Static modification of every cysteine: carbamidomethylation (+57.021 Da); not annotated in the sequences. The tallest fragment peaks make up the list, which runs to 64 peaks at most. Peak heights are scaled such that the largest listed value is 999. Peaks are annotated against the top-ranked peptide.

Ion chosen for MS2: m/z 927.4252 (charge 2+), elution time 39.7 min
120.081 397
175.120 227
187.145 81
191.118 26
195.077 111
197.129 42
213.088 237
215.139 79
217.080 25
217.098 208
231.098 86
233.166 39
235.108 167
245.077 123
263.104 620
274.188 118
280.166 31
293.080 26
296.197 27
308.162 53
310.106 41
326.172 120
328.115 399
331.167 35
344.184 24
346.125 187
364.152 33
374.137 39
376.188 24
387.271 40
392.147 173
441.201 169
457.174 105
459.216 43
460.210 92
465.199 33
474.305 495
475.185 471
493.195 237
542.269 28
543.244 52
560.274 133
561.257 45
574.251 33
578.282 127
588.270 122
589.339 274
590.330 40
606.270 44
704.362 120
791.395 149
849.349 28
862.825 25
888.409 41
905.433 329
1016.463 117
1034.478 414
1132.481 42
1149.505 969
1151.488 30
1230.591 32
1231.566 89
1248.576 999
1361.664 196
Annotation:
175.120: y1 +R
274.188: y2 +V
387.271: y3 +I
474.305: y4 +S
589.339: y5 +D
704.362: y6 +D
791.395: y7 +S
905.433: y8 +N
1034.478: y9 +E
1149.505: y10 +D
1248.576: y11 +V
1361.664: y12 +I
263.104: b2 +FD
392.147: b3 +E
493.195: b4 +T
888.409: y8-17
1016.463: y9-18
374.137: b3-18
475.185: b4-18
588.270: b5-18
1132.481: b10-18
235.108: a2
364.152: a3
465.199: a4
187.145: TI-28 internal
197.129: TI-18 internal
213.088: ET-18 internal
215.139: TI internal
231.098: ET internal
245.077: DE internal
326.172: ETI-18 internal
328.115: DET-18 internal
344.184: ETI internal
346.125: DET internal
120.081: imm(F)
Peptide: FDETIVDENSDDSIVR
Confidence in the match: 99%
Competing matches: none close
Modified residues: none
Chemical formula: C77H120N20O33
Theoretical neutral mass: 1852.8327 Da
Mass error: +1.7 ppm
Intensity explained: 82%
Neutral mass: 1852.836 Da

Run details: The sample material stems from Homo sapiens. These are HCD spectra.